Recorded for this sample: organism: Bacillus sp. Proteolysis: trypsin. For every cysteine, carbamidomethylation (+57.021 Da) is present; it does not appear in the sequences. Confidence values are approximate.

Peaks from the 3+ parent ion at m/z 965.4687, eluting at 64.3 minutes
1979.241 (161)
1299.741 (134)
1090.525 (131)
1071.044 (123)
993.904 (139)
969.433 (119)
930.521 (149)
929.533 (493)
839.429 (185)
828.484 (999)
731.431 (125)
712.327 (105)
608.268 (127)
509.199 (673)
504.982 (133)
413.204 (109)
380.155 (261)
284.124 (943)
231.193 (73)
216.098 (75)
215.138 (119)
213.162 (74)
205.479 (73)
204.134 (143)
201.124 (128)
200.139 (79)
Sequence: (pyro)-QNPGEVCPAKWEEGGETLTPSLDLVGK
Conf.: 90%
Modifications: cyclisation to pyroglutamate on the N-terminus
Calculated monoisotopic mass: 2893.3804 Da
Precursor mass error: +1.3 ppm
Explained intensity: 73%
Cleavages seen: 7 of 26
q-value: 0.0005
Precursor neutral mass: 2893.384 Da
Residues the ladder does not order: Q1-G4, C7-L18, S21-V25, G26-K27
Fragment annotation:
828.484 y8
284.124 int PGE
509.199 b5
929.533 y9
380.155 b4
204.134 y2
201.124 int SL
608.268 b6
731.431 y7
215.138 int TL
413.204 int PSLD
200.139 int AK
213.162 int LV